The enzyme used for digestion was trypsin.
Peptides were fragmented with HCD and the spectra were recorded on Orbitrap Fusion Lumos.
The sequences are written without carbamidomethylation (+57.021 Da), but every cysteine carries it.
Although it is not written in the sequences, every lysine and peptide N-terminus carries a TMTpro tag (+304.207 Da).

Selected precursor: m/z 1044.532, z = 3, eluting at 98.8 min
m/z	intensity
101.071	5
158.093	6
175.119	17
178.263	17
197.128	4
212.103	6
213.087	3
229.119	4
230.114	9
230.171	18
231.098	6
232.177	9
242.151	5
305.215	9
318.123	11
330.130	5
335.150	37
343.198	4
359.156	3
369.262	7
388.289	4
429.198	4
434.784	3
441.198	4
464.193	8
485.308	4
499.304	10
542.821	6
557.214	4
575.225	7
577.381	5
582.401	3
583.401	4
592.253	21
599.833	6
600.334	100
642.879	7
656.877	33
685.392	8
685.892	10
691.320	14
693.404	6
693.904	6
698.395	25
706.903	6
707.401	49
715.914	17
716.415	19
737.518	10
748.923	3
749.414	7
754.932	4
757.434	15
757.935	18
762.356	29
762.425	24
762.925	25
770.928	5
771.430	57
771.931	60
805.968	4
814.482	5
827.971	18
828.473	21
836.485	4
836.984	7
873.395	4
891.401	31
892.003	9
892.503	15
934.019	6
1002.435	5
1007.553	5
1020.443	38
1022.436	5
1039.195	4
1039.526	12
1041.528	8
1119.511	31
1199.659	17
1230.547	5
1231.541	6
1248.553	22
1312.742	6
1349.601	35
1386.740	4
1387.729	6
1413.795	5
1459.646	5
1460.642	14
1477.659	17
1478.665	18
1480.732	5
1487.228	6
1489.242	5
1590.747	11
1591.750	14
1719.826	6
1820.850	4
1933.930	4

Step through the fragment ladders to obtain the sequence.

The precursor's neutral mass is 3130.574 Da, given m/z 1044.532 and charge 3+.

In the y series, reading runs from the C-terminus and begins at water plus a proton (19.018):
y1 175.119: +156.101 = R
y2 335.150: +160.031 = C(+57.02)
y3 464.193: +129.043 = E
y4 592.253: +128.060 = Q
y5 691.320: +99.067 = V
y6 762.356: +71.036 = A
y7 891.401: +129.045 = E
y8 1020.443: +129.042 = E
y9 1119.511: +99.068 = V
y10 1248.553: +129.042 = E
y11 1349.601: +101.048 = T
y12 1477.659: +128.058 = Q
y13 1590.747: +113.088 = L/I
Delta mass, final y ion to intact peptide (MH+): 1540.83 = a stretch that the mass alone does not identify

b series, read from the N-terminus, beginning at a proton (1.007):
b1 737.518: +736.511 = K(+304.21) with the terminal +304.21
b ion 1199.659: +462.141 = a stretch that the mass alone does not identify
b ion 1312.742: +113.083 = L/I
b ion 1413.795: +101.053 = T

From b 1413.795, y 1590.747 and the neutral mass: 128.05 = Q

These steps get as far as K(462.141 Da)LTQLQTEVEEAVQECR, leaving the gaps open. L = Leu or Ile.

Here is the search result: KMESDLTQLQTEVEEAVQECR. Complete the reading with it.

Gap 462.141 -> MESD (462.142)
The peptide's calculated mass is 3130.577 Da.

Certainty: 0.99
Fragment matches:
mz,ion
600.334,b5(2+)
771.931,b8(2+) M+1
771.430,b8(2+)
707.401,b7(2+)
1020.443,y8
335.150,y2
1349.601,y11
656.877,b6(2+)
1119.511,y9
891.401,y7
762.356,y6
698.395,b7-H2O(2+)
762.925,b8-H2O(2+) M+1
762.425,b8-H2O(2+)
1248.553,y10
828.473,b9(2+) M+1
592.253,y4
1478.665,y12 M+1
827.971,b9(2+)
175.119,y1
1477.659,y12
1199.659,b5
892.503,b10(2+) M+1
691.320,y5
1591.750,y13 M+1
1460.642,y12-NH3
1590.747,y13
318.123,y2-NH3
737.518,b1
499.304,b3(2+)
892.003,b10(2+)
230.114,int TQ
305.215,tag ion
464.193,y3
369.262,b1(2+)
575.225,y4-NH3
212.103,int TQ-H2O
1312.742,b6
934.019,b11-NH3(2+)
231.098,int TE
1231.541,y10-H2O M+1
542.821,b4(2+)
158.093,y1-NH3
1002.435,y8-H2O
242.151,int QL
1413.795,b7
1230.547,y10-H2O
330.130,int EEA
1459.646,y12-H2O
101.071,Q immonium
873.395,y7-H2O
229.119,int DL
343.198,int LTQ
429.198,int VEEA
213.087,int TE-H2O
434.784,b2(2+)
359.156,int QTE